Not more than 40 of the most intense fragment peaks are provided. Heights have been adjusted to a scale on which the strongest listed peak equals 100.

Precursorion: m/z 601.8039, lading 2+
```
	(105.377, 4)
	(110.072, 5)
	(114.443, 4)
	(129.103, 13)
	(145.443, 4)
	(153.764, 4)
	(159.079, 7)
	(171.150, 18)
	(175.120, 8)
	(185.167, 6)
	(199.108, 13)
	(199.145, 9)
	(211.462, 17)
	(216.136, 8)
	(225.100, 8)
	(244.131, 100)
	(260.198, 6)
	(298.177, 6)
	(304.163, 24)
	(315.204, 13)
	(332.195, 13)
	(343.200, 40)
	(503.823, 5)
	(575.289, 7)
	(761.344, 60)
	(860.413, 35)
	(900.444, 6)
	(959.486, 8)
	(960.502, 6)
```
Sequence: SGVVVGENENAK
Certainty: 90%
Mods: none | Theoretical neutral mass: 1201.5939 Da | Explained intensity: 69% | Protein's organism: Bacillus subtilis | Specificity: one end was not made by the enzyme
Annotation: 129.103 is y1-H2O, 171.150 is internal-VV-CO, 199.145 is internal-VV, 216.136 is a3, 244.131 is b3, 315.204 is a4, 332.195 is y3, 343.200 is b4, 761.344 is y7, 860.413 is y8, 959.486 is y9

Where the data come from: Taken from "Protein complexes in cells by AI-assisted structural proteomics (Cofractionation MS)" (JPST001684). Source organism: Bacillus subtilis subsp. subtilis str. 168. Sample conditions: strain: 168. Protein digestion was performed with trypsin. Instrument = Q Exactive.